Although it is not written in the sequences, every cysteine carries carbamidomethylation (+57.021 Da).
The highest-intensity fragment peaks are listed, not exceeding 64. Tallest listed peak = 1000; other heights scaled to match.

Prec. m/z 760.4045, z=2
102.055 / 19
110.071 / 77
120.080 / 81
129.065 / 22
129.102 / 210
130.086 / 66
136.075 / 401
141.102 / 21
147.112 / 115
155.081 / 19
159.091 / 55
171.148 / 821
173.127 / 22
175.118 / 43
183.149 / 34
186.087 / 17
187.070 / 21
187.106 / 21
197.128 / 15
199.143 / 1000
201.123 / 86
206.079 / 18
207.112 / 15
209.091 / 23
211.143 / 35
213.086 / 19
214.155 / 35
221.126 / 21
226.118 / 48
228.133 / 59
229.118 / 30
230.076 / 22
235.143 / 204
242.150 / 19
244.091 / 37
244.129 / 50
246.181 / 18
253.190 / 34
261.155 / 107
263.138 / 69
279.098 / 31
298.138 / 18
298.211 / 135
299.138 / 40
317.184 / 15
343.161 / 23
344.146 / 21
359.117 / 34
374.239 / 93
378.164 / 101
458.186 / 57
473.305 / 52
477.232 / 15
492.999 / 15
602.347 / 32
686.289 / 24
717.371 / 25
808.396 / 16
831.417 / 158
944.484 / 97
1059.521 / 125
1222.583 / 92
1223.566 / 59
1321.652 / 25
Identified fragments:
147.112 y1+
261.155 y2+
374.239 y3+
473.305 y4+
602.347 y5+
717.371 y6+
831.417 y7+
1059.521 y9+
1222.583 y10+
1321.652 y11+
199.143 b2+
298.211 b3+
129.102 y1-H2O+
130.086 y1-NH3+
244.129 y2-NH3+
171.148 a2+
201.123 int(DI-CO)
228.133 int(IN)
229.118 int(DI)
230.076 int(ND)
235.143 int(VY-CO)
263.138 int(VY)
279.098 int(YD)
343.161 int(DIN)
359.117 int(NDE)
378.164 int(VYD)
458.186 int(DIND)
477.232 int(VVYD)
102.055 imm. E
136.075 imm. Y
Leading candidate: VVVYDINDEVLNK
Certainty: 99%
Next best: none
Mods: none; Chemical formula: C68H110N16O23; Calculated monoisotopic mass: 1518.7930 Da; Precursor mass error: +1.0 ppm; Bonds covered: 10 of 12; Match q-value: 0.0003; Precursor neutral mass: 1518.794 Da

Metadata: Proteins were subjected to digestion with trypsin. Note that the instrument was Q Exactive. Multiply charged fragments may be listed at their singly charged m/z, since the data were charge-deconvoluted.